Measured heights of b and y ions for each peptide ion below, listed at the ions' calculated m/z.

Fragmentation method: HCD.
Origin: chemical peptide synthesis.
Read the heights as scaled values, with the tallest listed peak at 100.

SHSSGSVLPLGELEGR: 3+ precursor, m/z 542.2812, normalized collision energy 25
175.12|1 <y1>
225.10|2 <b2>
232.14|4 <y2>
321.65|2 <b7(2+)>
361.18|5 <y3>
378.19|8 <b8(2+)>
387.21|1 <y7(2+)>
426.71|16 <b9(2+)>
435.74|100 <y8(2+)>
456.18|1 <b5>
474.27|6 <y4>
483.26|1 <b10(2+)>
492.28|7 <y9(2+)>
511.77|1 <b11(2+)>
543.22|5 <b6>
576.29|1 <b12(2+)>
603.31|8 <y5>
642.28|52 <b7>
660.33|45 <y6>
755.37|57 <b8>
773.42|15 <y7>
870.47|68 <y8>
965.51|1 <b10>
983.55|1 <y9>
1151.57|1 <b12>

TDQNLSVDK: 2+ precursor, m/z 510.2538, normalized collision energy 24
147.11|21 <y1>
217.08|83 <b2>
262.14|37 <y2>
345.14|18 <b3>
361.21|17 <y3>
402.22|39 <y7(2+)>
448.24|71 <y4>
459.18|16 <b4>
459.73|22 <y8(2+)>
561.32|34 <y5>
572.27|18 <b5>
659.30|3 <b6>
675.37|70 <y6>
758.37|5 <b7>
803.43|100 <y7>
873.39|3 <b8>
918.45|33 <y8>

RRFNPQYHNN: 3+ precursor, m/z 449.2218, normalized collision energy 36
133.06|14 <y1>
157.11|3 <b2(2+)>
247.10|7 <y2>
287.66|7 <b4(2+)>
336.19|8 <b5(2+)>
384.16|3 <y3>
400.22|100 <b6(2+)>
460.28|4 <b3>
481.75|57 <b7(2+)>
550.28|14 <b8(2+)>
574.32|3 <b4>
607.30|2 <b9(2+)>
671.37|2 <b5>
799.43|11 <b6>
962.50|8 <b7>

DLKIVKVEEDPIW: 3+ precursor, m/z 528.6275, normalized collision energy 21
205.10|90 <y1>
229.12|2 <b2>
318.18|1 <y2>
357.21|2 <b3>
415.23|1 <y3>
463.29|1 <b8(2+)>
470.30|3 <b4>
527.81|2 <b9(2+)>
569.37|12 <b5>
585.32|12 <b10(2+)>
633.85|29 <b11(2+)>
690.39|100 <b12(2+)>
697.46|1 <b6>
796.53|1 <b7>
925.57|1 <b8>
1054.61|1 <b9>
1169.64|1 <b10>
1266.69|1 <b11>

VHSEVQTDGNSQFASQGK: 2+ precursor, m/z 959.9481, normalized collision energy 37
147.11|6 <y1>
204.13|21 <y2>
237.13|100 <b2>
324.17|25 <b3>
332.19|8 <y3>
419.22|32 <y4>
453.21|33 <b4>
490.26|22 <y5>
552.28|15 <b5>
637.33|24 <y6>
680.34|10 <b6>
765.39|6 <y7>
852.42|7 <y8>
896.41|9 <b8>
1023.49|14 <y10>
1067.48|4 <b10>
1239.56|6 <y12>
1682.76|4 <y16>

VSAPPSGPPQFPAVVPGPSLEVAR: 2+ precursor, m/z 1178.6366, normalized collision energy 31
175.12|2 <y1>
246.16|1 <y2>
258.14|1 <b3>
345.22|2 <y3>
355.20|2 <b4>
452.25|1 <b5>
474.27|1 <y4>
596.30|3 <b7>
693.36|2 <b8>
771.44|2 <y7>
828.46|2 <y8>
832.46|1 <y16(2+)>
880.99|30 <y17(2+)>
909.50|2 <y18(2+)>
918.47|1 <b10>
925.51|50 <y9>
1001.54|4 <y20(2+)>
1024.58|11 <y10>
1050.07|100 <y21(2+)>
1065.54|4 <b11>
1085.59|5 <y22(2+)>
1123.65|4 <y11>
1194.68|1 <y12>
1291.74|35 <y13>
1332.69|1 <b14>
1431.76|2 <b15>
1438.81|8 <y14>
1566.86|1 <y15>
1663.92|8 <y16>
1760.97|7 <y17>
1817.99|4 <y18>
1905.02|1 <y19>

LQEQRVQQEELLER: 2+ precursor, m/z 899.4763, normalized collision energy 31
175.12|52 <y1>
242.15|13 <b2>
304.16|7 <y2>
371.19|4 <b3>
417.25|6 <y3>
499.25|3 <b4>
530.33|29 <y4>
570.29|3 <b9(2+)>
634.82|23 <b10(2+)>
650.35|3 <y10(2+)>
655.35|11 <b5>
659.37|23 <y5>
691.36|8 <b11(2+)>
714.38|100 <y11(2+)>
747.90|1 <b12(2+)>
754.42|5 <b6>
778.90|6 <y12(2+)>
788.41|6 <y6>
812.42|3 <b13(2+)>
842.93|3 <y13(2+)>
882.48|25 <b7>
916.47|11 <y7>
1010.54|6 <b8>
1044.53|18 <y8>
1139.58|15 <b9>
1143.60|14 <y9>
1268.62|23 <b10>
1381.71|9 <b11>
1494.79|8 <b12>
1623.83|29 <b13>

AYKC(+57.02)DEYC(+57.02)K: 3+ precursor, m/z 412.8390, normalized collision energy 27
147.11|18 <y1>
235.11|6 <b2>
235.61|2 <y3(2+)>
307.14|27 <y2>
319.63|4 <b5(2+)>
384.16|2 <b6(2+)>
470.21|35 <y3>
501.70|100 <y7(2+)>
523.23|2 <b4>
583.24|69 <y8(2+)>
599.25|12 <y4>
638.26|5 <b5>
714.28|14 <y5>
767.30|3 <b6>
874.31|57 <y6>
1002.40|3 <y7>